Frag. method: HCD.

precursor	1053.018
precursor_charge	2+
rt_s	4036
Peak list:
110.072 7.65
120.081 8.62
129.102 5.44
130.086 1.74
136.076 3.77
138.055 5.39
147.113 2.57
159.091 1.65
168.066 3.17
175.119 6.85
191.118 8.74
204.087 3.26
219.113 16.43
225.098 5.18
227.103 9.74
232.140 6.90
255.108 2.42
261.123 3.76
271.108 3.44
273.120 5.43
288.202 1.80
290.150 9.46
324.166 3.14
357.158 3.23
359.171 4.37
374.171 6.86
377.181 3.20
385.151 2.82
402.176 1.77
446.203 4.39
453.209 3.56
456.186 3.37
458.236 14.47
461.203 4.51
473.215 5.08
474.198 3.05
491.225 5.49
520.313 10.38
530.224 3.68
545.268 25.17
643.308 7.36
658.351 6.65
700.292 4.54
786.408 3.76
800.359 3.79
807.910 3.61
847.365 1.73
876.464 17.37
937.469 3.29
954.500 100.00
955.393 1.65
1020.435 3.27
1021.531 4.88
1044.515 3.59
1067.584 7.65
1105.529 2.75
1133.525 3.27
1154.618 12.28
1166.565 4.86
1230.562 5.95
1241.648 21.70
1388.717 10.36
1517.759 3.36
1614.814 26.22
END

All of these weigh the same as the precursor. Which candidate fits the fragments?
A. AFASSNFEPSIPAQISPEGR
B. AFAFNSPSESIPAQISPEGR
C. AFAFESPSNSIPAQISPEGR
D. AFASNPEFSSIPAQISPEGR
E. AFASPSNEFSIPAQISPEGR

D - AFASNPEFSSIPAQISPEGR. Counting the matched b and y ions gives 12 for A, 11 for B, 11 for C, 18 for D and 12 for E.

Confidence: 0.99
Ions assigned: immonium F at 120.081, y1 at 175.119, a2 at 191.118, b2 at 219.113, internal PE at 227.103, y2 at 232.140, internal ASN-H2O at 255.108, internal ASN at 273.120, b3 at 290.150, b4-H2O at 359.171, internal PEF at 374.171, b4 at 377.181, y4 at 458.236, internal PEFS at 461.203, b5-H2O at 473.215, b5-NH3 at 474.198, b5 at 491.225, y5 at 545.268, y6 at 658.351, b7-NH3 at 700.292, y7 at 786.408, y15^2+ at 807.910, b8-NH3 at 847.365, y9-NH3 at 937.469, y9 at 954.500, b10-H2O at 1020.435, y10 at 1067.584, b11-H2O at 1133.525, y11 at 1154.618, y12 at 1241.648, y13 at 1388.717, y14 at 1517.759, y15 at 1614.814